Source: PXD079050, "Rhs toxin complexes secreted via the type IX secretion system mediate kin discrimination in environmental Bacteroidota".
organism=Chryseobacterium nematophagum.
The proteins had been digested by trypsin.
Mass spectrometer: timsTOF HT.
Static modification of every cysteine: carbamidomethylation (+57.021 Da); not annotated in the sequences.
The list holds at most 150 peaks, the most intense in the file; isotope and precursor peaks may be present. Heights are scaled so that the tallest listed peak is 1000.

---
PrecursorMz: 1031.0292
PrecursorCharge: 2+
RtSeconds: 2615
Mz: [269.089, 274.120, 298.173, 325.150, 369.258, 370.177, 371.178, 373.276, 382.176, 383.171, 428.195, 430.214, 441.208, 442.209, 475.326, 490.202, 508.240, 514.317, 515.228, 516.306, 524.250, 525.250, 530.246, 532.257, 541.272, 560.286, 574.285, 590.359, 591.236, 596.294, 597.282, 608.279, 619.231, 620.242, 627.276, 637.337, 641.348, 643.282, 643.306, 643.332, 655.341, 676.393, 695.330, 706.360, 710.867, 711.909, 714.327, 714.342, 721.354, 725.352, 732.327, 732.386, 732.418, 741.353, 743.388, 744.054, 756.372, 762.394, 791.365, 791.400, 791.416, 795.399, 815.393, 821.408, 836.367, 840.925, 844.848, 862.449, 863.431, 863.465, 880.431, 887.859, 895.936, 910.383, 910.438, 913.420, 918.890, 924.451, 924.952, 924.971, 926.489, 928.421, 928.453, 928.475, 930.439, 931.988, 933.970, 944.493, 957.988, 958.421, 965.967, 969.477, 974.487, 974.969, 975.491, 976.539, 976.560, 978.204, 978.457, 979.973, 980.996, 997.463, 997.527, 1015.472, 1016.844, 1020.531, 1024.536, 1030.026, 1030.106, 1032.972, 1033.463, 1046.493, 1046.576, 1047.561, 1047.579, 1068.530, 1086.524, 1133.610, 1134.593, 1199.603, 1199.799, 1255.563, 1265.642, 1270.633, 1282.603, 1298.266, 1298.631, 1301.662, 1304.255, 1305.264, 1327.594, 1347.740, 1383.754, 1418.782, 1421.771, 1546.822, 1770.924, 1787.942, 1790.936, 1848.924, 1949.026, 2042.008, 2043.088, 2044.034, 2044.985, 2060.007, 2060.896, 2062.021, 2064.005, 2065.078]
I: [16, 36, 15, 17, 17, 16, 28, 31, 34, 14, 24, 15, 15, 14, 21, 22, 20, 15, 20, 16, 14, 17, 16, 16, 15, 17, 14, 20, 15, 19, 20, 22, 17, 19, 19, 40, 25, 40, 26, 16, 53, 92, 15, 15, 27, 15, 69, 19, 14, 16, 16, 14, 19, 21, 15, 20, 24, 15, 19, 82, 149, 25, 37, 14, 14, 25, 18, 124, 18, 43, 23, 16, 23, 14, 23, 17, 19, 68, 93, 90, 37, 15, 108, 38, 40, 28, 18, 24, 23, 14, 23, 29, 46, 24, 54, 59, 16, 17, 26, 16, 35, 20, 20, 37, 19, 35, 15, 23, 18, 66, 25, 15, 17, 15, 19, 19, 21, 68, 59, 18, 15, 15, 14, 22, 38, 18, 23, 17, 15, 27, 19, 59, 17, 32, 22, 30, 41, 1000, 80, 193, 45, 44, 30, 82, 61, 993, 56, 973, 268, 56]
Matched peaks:
b(2) 274.120
b(3) 371.178
y(3) 373.276
b(4) 428.195
int PGSQA 441.208
b(5) 515.228
b(6) 643.282
y(6) 676.393
b(7) 714.327
y(7) 791.416
y(8) 862.449
b(9)-18 910.438
b(9) 928.453
y(19)-17(2+) 965.967
y(19)(2+) 974.487
b(10)-18 997.463
b(10) 1015.472
y(10) 1046.576
y(10) 13C 1047.579
b(11)-18 1068.530
b(11) 1086.524
y(11) 1133.610
b(12) 1199.603
b(13) 1270.633
y(13) 1347.740
y(14) 1418.782
y(15) 1546.822
y(18)-17 1770.924
y(18) 1787.942
Hits: {"ICPGSQATLSAIAN[Deamidated]SDTIIK": "almost certain, 99%"}
Formula: C87H149N23O32S
Calculated monoisotopic mass: 2060.0460 Da
Bond coverage: 14 of 19
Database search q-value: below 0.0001
Neutral mass: 2060.044 Da